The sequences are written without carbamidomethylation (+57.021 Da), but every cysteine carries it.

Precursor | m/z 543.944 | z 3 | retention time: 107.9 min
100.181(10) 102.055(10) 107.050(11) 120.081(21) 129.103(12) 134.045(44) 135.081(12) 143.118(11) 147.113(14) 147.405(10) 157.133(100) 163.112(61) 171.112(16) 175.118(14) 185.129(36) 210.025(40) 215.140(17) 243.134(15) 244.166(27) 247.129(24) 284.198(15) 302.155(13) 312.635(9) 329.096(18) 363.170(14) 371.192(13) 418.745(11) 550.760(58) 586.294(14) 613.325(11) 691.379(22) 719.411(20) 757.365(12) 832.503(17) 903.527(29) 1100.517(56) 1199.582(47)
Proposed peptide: IEQKEELDDVIALD
Assignment confidence: secure
Close rivals: -
Modified residues: none | Calculated mass: 1628.8145 Da | Bond coverage: 7 of 13 | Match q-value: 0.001 | Source protein: SUMO-activating enzyme subunit 2 (UBA2, Q9UBT2) | Observed mass: 1628.810 Da
What each peak is: {"y1": 134.045, "y2": 247.129, "b2": 243.134, "b3": 371.192, "b6": 757.365, "b9": 1100.517, "b9++": 550.760, "b10": 1199.582, "a2": 215.140, "int VIA": 284.198, "imm(E)": 102.055}

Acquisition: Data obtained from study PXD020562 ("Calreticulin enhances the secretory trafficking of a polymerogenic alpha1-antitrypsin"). The sample comes from Homo sapiens. Conditions of this sample: strain: Huh7.5; material: hepatoma cells; treatment: transfected with eYFP-ATZ; extract: GFP-Trap pull-down of eYFP-ATZ. The digest was prepared with trypsin. Fragmentation type: HCD.